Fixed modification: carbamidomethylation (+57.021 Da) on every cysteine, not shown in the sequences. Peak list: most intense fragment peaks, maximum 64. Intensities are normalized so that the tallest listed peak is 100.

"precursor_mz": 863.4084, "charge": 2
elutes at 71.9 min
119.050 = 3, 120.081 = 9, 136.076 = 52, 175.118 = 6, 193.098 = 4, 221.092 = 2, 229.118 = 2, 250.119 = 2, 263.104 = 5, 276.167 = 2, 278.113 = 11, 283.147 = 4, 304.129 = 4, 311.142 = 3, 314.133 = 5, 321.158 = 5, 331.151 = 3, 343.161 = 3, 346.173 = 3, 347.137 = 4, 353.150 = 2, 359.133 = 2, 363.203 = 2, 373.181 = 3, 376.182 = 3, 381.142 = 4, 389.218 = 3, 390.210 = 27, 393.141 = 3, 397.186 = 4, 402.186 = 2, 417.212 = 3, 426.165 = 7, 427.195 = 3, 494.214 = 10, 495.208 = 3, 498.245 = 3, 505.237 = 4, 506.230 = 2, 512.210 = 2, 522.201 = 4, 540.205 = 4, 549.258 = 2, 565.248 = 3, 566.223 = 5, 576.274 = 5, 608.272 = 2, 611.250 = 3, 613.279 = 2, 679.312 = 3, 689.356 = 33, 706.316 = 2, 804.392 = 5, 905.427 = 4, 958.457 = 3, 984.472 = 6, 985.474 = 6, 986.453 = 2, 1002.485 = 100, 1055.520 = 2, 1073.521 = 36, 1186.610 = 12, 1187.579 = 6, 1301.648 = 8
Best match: GGYFDLAPTDLADNTR, probability 99%
Modified residues: none | Theoretical neutral mass: 1724.8006 Da | Mass error: +1.0 ppm | Matched intensity: 77% | Cleavages seen: 13 of 15 | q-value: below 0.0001 | From protein: Glutamine synthetase (glnA, A0A0H2ZNI4) | Residues: 155-170 | Protein's organism: Streptococcus pneumoniae | Precursor neutral mass: 1724.802 Da | Residues the ladder does not order: G1-Y3
Assignments: 120.081 = imm F; 136.076 = imm Y; 175.118 = y1; 193.098 = internal GY-CO; 221.092 = internal GY; 229.118 = internal DL; 250.119 = a3; 263.104 = internal FD; 276.167 = y2; 278.113 = b3; 314.133 = internal PTD; 373.181 = y3-NH3; 390.210 = y3; 426.165 = internal YFD; 505.237 = y4; 512.210 = a5; 522.201 = b5-H2O; 540.205 = b5; 576.274 = y5; 613.279 = internal PTDLAD; 689.356 = y6; 706.316 = b7-H2O; 804.392 = y7; 905.427 = y8; 984.472 = y9-H2O; 985.474 = y9-H2O 13C; 1002.485 = y9; 1055.520 = y10-H2O; 1073.521 = y10; 1186.610 = y11; 1301.648 = y12

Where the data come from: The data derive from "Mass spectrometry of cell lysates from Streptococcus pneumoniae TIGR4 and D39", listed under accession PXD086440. The study's record names Streptococcus pneumoniae TIGR4 and Streptococcus pneumoniae D39. Protease used: trypsin. MS instrument: Q Exactive HF.